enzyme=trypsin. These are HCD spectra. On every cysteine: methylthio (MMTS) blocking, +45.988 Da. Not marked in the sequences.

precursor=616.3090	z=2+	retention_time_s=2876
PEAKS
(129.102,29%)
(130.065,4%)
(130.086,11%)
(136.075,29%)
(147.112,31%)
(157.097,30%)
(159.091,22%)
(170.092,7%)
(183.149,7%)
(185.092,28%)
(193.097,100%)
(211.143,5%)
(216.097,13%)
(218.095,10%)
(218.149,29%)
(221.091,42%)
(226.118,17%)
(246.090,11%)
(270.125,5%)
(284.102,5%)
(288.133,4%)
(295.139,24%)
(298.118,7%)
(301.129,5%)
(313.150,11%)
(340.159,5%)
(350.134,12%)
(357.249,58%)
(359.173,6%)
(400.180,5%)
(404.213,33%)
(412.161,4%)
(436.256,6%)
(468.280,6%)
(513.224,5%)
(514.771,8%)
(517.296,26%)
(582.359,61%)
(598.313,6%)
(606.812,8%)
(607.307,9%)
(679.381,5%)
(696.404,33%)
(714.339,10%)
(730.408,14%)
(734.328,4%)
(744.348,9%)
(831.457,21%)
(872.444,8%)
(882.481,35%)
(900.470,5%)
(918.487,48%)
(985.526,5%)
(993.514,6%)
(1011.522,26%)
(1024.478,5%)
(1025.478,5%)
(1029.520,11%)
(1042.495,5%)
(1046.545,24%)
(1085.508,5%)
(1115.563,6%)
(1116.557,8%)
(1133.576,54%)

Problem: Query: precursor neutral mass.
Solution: 1230.603 Da. Working: subtract the proton mass 1.00728 from the m/z, then multiply by 2.

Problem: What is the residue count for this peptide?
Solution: 10 residues.

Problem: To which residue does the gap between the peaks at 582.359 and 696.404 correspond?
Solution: The interval measures 114.045 and matches asparagine (N), residue mass 114.043.

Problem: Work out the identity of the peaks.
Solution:
193.097,a2+
582.359,y5+
357.249,y3+
221.091,b2+
882.481,y7+
696.404,y6+
147.112,y1+
129.102,y1-H2O+
136.075,immonium Y
1011.522,y8+
159.091,immonium W
226.118,internal PQ
350.134,b3+
130.086,y1-NH3+
607.307,parent-H2O++
183.149,internal PI-CO
436.256,internal PQPI
468.280,y4-NH3+
993.514,y8-H2O+
301.129,internal WN
211.143,internal PI
340.159,internal NPQ
1085.508,b9+
679.381,y6-NH3+

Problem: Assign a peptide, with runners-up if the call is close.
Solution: {"GYEWNPQPIK": "99%"}